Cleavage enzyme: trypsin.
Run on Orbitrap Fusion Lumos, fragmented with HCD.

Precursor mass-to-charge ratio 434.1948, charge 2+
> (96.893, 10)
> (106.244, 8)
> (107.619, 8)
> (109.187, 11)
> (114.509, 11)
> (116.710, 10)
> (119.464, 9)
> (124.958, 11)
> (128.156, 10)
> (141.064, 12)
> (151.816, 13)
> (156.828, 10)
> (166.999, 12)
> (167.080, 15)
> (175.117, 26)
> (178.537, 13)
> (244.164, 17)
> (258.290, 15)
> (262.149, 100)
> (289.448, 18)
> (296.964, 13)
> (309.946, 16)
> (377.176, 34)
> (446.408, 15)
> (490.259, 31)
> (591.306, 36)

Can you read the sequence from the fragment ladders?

Precursor record: m/z 434.1948 | charge 2+ | neutral mass 866.375 Da.

For the y series, read from the C-terminus and start from water plus a proton (19.018):
y1 175.117: +156.099 = R
y2 262.149: +87.032 = S
y3 377.176: +115.027 = D
y4 490.259: +113.083 = L/I
y5 591.306: +101.047 = T
Between the last y ion and the whole peptide (MH+): 276.08 = possibly E + M(+15.99) (order not shown)

Sequence with mass gaps: [gap 276.08]TLDSR. Any L could be I.

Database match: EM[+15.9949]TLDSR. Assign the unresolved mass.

276.08: EM[+15.9949], 276.078 by calculation
Peptide mass: 866.380 Da (calculated).

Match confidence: firm
Ions assigned: 175.12 = y_1, 262.15 = y_2, 377.18 = y_3, 490.26 = y_4, 591.31 = y_5